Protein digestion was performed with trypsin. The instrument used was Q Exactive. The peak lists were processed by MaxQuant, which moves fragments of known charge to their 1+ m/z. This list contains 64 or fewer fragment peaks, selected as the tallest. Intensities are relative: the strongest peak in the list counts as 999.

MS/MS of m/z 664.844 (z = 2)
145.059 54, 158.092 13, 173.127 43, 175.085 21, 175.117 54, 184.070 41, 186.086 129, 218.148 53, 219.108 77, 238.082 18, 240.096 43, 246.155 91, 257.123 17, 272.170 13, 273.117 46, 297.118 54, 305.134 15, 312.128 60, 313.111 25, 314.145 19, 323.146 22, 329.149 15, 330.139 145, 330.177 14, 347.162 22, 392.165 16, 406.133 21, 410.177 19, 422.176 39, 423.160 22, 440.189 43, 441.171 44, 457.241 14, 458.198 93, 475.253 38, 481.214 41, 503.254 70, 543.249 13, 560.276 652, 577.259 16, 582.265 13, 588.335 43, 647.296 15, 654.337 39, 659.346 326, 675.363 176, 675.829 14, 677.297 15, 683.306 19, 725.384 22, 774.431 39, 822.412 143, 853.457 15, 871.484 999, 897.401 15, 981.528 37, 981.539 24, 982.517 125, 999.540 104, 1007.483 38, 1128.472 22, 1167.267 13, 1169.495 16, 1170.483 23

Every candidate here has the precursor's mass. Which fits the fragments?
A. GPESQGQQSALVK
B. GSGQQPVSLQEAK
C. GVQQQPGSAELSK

Final answer: B, GSGQQPVSLQEAK. A count of matched b and y ions gives 0 for A, 10 for B and 0 for C.

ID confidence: 0.99
Fragment annotation: y2 at 218.148 | y4 at 475.253 | y5 at 588.335 | y6 at 675.363 | y7 at 774.431 | y8 at 871.484 | y9 at 999.540 | b2 at 145.059 | b4 at 330.139 | b5 at 458.198 | y4-H2O at 457.241 | y9-H2O at 981.539 | y9-NH3 at 982.517 | b3-H2O at 184.070 | b4-H2O at 312.128 | b4-NH3 at 313.111 | b5-H2O at 440.189 | b5-NH3 at 441.171 | int. GQ-CO at 158.092 | int. GQ at 186.086 | int. QQ at 257.123 | int. SGQ at 273.117 | int. GQQ at 314.145